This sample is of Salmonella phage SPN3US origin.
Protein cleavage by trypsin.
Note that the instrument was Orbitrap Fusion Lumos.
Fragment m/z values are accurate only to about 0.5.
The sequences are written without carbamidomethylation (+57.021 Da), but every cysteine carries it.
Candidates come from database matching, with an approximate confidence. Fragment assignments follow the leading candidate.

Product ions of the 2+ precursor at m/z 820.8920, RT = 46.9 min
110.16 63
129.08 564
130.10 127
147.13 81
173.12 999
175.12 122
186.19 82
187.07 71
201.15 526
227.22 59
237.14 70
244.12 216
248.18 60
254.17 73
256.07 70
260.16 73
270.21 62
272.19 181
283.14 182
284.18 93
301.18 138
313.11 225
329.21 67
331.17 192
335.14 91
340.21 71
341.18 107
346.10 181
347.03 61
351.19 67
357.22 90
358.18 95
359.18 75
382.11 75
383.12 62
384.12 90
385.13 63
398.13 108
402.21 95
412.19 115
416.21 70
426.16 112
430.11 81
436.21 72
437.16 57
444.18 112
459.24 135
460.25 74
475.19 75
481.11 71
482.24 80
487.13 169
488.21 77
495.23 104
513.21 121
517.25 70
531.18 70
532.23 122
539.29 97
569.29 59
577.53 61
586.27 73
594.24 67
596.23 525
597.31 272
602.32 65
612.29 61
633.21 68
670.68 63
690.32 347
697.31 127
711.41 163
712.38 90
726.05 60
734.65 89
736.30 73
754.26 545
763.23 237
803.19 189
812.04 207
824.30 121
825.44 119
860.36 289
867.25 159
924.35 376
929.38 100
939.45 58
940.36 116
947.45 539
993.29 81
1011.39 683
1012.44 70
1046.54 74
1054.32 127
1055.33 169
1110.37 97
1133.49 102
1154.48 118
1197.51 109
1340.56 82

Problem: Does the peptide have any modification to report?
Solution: Modified: yes (oxidation on M15).

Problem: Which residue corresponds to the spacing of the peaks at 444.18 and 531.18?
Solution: The two peaks differ by 87.00; this matches serine (S), residue mass 87.03.

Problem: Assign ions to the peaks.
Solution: 147.13 -> y1 | 248.18 -> y2 | 335.14 -> y3 | 482.24 -> y4 | 539.29 -> y5 | 596.23 -> y6 | 697.31 -> y7 | 754.26 -> y8 | 867.25 -> y9 | 924.35 -> y10 | 1011.39 -> y11 | 1110.37 -> y12 | 1197.51 -> y13 | 201.15 -> b2 | 272.19 -> b3 | 329.21 -> b4 | 444.18 -> b5 | 531.18 -> b6 | 129.08 -> y1-H2O | 736.30 -> y8-H2O | 254.17 -> b3-H2O | 426.16 -> b5-H2O | 513.21 -> b6-H2O | 612.29 -> b7-H2O | 173.12 -> a2 | 244.12 -> a3 | 301.18 -> a4 | 416.21 -> a5 | 602.32 -> a7 | 812.04 -> precursor-H2O^2+ | 597.31 -> y6 13C | 1012.44 -> y11 13C

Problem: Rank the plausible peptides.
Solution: SIAGDSVSGLGTGGM(ox)STK (prob. 0.99)

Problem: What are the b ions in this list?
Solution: b2, b3, b4, b5 and b6.

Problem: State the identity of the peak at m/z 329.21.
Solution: Peak at m/z 329.21, assigned b4: the first 4 residues (SIAG), charge 1+.